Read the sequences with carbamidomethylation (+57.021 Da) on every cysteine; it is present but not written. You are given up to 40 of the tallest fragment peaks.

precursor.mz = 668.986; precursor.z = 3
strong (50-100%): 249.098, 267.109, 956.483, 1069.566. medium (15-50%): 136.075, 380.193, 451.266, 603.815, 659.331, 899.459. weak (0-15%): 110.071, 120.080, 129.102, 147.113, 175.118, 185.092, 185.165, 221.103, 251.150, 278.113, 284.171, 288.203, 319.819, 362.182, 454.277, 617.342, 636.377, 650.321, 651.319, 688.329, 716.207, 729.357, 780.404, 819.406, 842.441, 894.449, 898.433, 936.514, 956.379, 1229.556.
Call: QTLSEFANGYNYYGLHK
Est. probability: 90%
Runners-up: nothing close
PTMs: none | Monoisotopic mass: 2003.9377 Da | Explained intensity: 19% | Bond coverage: 6 of 16 | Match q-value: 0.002
Annotated peaks:
immonium H	110.071
immonium F	120.080
y1-H2O	129.102
immonium Y	136.075
y1	147.113
y2	284.171
y4	454.277
y5	617.342
b6-H2O	688.329
y6	780.404
y7	894.449
Likely also present: EHLGGIYDYLR/2 at m/z 668.34, with y1 175.118, b2 267.109, y2 288.203, b3 380.193, y3 451.266, y5 729.357, y6 842.441, y7 899.459, y8 956.483, y9 1069.566

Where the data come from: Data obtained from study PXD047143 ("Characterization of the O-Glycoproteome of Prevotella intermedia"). The sample was sourced from Prevotella intermedia ATCC 25611 = DSM 20706. Sample details: strain: ATCC 25611. Digestion: trypsin. The instrument used was Orbitrap Fusion Lumos.